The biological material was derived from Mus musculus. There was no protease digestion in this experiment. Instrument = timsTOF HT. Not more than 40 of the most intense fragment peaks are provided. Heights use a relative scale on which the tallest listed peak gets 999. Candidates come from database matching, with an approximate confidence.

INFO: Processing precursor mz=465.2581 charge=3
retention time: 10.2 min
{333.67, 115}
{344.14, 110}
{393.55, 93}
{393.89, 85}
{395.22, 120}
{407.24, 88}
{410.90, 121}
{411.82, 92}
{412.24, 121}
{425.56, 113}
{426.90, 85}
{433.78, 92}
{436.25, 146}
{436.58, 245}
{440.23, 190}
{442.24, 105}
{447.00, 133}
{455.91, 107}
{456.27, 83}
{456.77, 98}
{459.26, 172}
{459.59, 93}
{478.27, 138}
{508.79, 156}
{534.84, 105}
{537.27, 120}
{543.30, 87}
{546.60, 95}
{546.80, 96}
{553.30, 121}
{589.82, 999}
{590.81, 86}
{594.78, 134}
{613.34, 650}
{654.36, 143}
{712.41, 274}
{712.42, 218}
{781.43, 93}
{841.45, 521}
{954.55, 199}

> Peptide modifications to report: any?
No, none.

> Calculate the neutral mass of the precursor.
Neutral mass = 3 × (m/z − 1.00728) = 1392.752 Da.

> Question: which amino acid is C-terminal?
Residue: tyrosine (Y).

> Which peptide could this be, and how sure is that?
SKSHIEVFKRY
ID confidence: 99%

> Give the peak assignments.
393.55 [y9+++], 436.25 [y10+++], 440.23 [b4], 459.26 [precursor-H2O+++], 459.59 [precursor-NH3+++], 553.30 [b5], 589.82 [y9++], 613.34 [y4], 712.41 [y5], 781.43 [b7], 841.45 [y6], 954.55 [y7]